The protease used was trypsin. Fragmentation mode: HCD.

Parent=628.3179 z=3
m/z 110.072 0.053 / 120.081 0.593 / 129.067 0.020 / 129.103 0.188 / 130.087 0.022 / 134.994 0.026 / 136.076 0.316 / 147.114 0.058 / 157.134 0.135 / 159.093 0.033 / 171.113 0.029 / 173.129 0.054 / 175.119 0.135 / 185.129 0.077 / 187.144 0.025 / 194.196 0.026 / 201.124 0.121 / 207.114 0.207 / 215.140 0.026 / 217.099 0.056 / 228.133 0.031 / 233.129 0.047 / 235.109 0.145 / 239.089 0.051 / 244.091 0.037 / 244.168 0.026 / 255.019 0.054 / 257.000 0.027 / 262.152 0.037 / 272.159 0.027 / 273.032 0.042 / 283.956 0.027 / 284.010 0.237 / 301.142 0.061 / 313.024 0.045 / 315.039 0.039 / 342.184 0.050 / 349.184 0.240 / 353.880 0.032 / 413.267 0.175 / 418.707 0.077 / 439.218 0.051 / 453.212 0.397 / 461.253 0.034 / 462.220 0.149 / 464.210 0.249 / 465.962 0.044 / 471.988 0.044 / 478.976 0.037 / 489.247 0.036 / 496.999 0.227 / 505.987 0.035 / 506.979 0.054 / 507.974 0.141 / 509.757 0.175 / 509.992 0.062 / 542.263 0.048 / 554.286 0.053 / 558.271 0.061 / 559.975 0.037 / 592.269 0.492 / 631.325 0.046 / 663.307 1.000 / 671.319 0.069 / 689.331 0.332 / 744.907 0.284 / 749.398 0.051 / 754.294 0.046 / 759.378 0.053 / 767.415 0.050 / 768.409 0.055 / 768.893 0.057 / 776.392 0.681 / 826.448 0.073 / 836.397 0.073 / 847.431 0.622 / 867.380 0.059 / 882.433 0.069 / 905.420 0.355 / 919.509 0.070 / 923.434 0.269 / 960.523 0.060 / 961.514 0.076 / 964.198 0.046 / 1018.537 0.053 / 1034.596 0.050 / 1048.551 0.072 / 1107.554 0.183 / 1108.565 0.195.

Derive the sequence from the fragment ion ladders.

The precursor at m/z 628.3179 with charge 3+ has a neutral mass of 1881.932 Da.

y ladder, read from the C-terminal end, beginning with water plus a proton (19.018):
y1 175.119: +156.101 = R
y2 262.152: +87.033 = S
y3 349.184: +87.032 = S
y4 464.210: +115.026 = D
y5 592.269: +128.059 = Q
y6 663.307: +71.038 = A
y7 776.392: +113.085 = L/I
y8 847.431: +71.039 = A
y9 960.523: +113.092 = L/I
From the final y ion to the whole peptide (MH+): 922.42 = an open gap

The b-ion series, read from the N-terminus, with a start of 1.007 (one proton):
b? 542.263: +541.256 = an open gap
b? 689.331: +147.068 = F
b? 836.397: +147.066 = F
b? 923.434: +87.037 = S
b? 1107.554: +184.120 = a gap (could be A + L/I, in either order)

That gives [gap 541.256]FFSLALAQDSSR; these steps do not settle the rest. Mass does not tell L from I, so L stands for either.

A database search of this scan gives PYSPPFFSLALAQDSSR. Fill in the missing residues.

541.256: PYSPP, 541.254 by calculation
Whole peptide: calculated 1881.926 Da, measured 1881.932.

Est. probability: 99%
Ions assigned: imm. F (120.081); imm. Y (136.076); int(LA-28) (157.134); int(SL-28) (173.129); y1 (175.119); int(LA) (185.129); int(SL) (201.124); int(FS-28) (207.114); int(FS-18) (217.099); a2 (233.129); int(FS) (235.109); int(QD) (244.091); y2 (262.152); int(SLA) (272.159); int(PPF) (342.184); y3 (349.184); y4 (464.210); int(PPFF) (489.247); b5 (542.263); y5 (592.269); y6 (663.307); b6-18 (671.319); b6 (689.331); y7 (776.392); b7 (836.397); y8 (847.431); b8-18 (905.420); b8 (923.434); y9 (960.523); b10 (1107.554); b10 isotope (1108.565)